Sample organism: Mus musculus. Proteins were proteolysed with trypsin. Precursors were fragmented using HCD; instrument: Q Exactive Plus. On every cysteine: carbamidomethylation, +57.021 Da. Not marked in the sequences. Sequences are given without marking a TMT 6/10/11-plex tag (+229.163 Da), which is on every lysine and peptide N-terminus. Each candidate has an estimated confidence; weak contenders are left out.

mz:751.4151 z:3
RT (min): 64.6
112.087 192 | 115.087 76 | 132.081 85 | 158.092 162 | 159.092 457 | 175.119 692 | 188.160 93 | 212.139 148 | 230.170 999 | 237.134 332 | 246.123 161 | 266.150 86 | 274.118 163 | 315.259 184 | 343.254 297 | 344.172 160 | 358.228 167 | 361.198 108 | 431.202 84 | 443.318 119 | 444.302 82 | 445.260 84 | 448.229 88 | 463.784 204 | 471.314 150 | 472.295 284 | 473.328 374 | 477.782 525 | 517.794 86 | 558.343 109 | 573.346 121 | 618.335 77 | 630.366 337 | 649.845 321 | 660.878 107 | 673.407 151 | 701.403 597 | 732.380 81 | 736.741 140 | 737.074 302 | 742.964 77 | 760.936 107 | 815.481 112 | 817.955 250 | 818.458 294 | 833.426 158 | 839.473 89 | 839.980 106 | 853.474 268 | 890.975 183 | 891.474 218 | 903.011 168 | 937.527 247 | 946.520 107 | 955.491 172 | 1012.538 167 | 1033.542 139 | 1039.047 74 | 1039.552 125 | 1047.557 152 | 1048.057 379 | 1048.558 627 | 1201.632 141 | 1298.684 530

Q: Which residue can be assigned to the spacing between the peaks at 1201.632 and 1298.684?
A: Gap: 97.052 | Match: proline (P) | Residue mass: 97.053

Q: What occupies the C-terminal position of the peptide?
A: R (arginine).

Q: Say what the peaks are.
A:
175.119	y(1)+ +R
361.198	y(2)+ +W
448.229	y(3)+ +S
618.335	y(5)+ +AV
732.380	y(6)+ +N
833.426	y(7)+ +T
1033.542	y(9)+ +TV
1201.632	y(11)+ +PA
1298.684	y(12)+ +P
649.845	y(12)++
890.975	y(17)++
955.491	y(18)++ +E
343.254	b(1)+ +L
472.295	b(2)+ +E
573.346	b(3)+ +T
630.366	b(4)+ +G
701.403	b(5)+ +A
477.782	b(7)++ +PR
660.878	b(11)++
760.936	b(13)++ +VT
817.955	b(14)++ +N
853.474	b(15)++ +A
903.011	b(16)++ +V
946.520	b(17)++ +S
158.092	y(1)-NH3+
344.172	y(2)-NH3+
431.202	y(3)-NH3+
937.527	b(7)-NH3+
517.794	b(8)-NH3++
315.259	a(1)+
444.302	a(2)+
673.407	a(5)+
246.123	int(SW-CO)
266.150	int(PPA)
274.118	int(SW)
112.087	imm R-NH3
159.092	imm W
230.170	intact tag
818.458	b(14)++ isotope
891.474	y(17)++ isotope

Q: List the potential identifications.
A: LETGAPRPPATVTNAVSWR
Confidence in the match: 99%

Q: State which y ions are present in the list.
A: y1, y2, y3, y5, y6, y7, y9, y11, y12, y17 and y18.

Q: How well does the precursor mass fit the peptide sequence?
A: Computed m/z 751.4165, giving -1.8 ppm error.

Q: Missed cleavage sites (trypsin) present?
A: Missed sites: 0.